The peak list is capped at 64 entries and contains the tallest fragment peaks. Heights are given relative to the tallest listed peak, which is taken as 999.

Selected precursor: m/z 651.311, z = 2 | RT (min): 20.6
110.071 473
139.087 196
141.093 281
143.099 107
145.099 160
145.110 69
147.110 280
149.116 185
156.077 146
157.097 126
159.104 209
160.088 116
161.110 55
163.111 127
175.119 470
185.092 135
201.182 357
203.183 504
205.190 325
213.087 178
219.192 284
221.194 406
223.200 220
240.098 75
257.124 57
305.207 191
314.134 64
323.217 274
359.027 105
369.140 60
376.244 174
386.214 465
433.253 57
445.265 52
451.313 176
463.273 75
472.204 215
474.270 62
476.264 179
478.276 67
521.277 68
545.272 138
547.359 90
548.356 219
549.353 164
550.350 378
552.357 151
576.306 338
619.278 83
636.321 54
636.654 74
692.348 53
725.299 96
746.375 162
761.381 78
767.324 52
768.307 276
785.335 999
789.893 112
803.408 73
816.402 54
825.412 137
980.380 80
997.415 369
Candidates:
1. [+304.2054]-PDPTDC[+57.0215]HR (35%)
2. none of these (65%)
Measured neutral mass: 1300.607 Da
What each peak is:
mz,ion
110.07,immonium H
175.12,y(1)
314.13,int DPT
472.20,y(3)
767.32,y(6)-H2O
768.31,y(6)-NH3
785.34,y(6)

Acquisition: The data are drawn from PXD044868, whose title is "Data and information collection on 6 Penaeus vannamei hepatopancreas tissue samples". The sample analysed here came from Penaeus vannamei. Protease for the digest: trypsin. Which instrument? Q Exactive HF.